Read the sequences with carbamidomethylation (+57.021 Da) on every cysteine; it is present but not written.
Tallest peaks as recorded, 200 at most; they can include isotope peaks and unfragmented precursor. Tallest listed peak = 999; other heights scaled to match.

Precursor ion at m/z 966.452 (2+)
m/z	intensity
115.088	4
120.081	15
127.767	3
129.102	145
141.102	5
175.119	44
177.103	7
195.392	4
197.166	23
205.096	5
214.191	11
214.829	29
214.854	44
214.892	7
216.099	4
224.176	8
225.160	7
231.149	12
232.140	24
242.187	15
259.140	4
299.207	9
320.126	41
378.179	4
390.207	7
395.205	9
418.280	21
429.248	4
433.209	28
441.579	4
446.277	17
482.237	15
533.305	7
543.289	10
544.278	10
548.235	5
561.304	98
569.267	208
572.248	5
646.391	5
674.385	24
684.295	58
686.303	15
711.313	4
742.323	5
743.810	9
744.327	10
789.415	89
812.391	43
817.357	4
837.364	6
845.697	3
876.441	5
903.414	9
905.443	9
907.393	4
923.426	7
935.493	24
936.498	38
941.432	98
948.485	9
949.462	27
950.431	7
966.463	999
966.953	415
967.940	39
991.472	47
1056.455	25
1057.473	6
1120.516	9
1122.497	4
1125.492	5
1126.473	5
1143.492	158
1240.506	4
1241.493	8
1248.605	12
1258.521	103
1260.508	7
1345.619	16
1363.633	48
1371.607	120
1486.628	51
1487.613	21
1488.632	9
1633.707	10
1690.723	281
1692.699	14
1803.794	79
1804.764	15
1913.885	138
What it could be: {"KIGFDLDSDEKDSSYGR": "confident, 99%"}
Modifications: none
Molecular formula: C82H126N22O32
Calculated monoisotopic mass: 1930.8908 Da
Bond coverage: 16 of 16
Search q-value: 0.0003
Neutral mass: 1930.889 Da
Stretches of unproven order: none
Peaks accounted for: 120.081 -> imm. F, 175.119 -> y1, 177.103 -> internal GF-CO, 205.096 -> internal GF, 214.191 -> a2, 224.176 -> b2-H2O, 225.160 -> b2-NH3, 232.140 -> y2, 242.187 -> b2, 299.207 -> b3, 320.126 -> internal GFD, 378.179 -> y3-NH3, 395.205 -> y3, 418.280 -> a4, 429.248 -> b4-NH3, 433.209 -> internal IGFD, 446.277 -> b4, 482.237 -> y4, 533.305 -> a5, 543.289 -> b5-H2O, 544.278 -> b5-NH3, 561.304 -> b5, 569.267 -> y5, 572.248 -> y10++, 646.391 -> a6, 674.385 -> b6, 684.295 -> y6, 686.303 -> y12++, 743.810 -> y13++, 789.415 -> b7, 812.391 -> y7, 817.357 -> y14++, 876.441 -> b8, 923.426 -> y8-H2O, 941.432 -> y8, 991.472 -> b9, 1056.455 -> y9, 1120.516 -> b10, 1125.492 -> y10-H2O, 1126.473 -> y10-NH3, 1143.492 -> y10, 1240.506 -> y11-H2O, 1241.493 -> y11-NH3, 1248.605 -> b11, 1258.521 -> y11, 1345.619 -> b12-H2O, 1363.633 -> b12, 1371.607 -> y12, 1486.628 -> y13, 1633.707 -> y14, 1690.723 -> y15, 1803.794 -> y16

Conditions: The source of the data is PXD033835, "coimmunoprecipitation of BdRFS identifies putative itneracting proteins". Sample organism: Brachypodium distachyon. Proteolytic enzyme: trypsin. Instrument | Q Exactive HF. Fragment m/z values are singly charged equivalents where a charge could be assigned, and as recorded otherwise.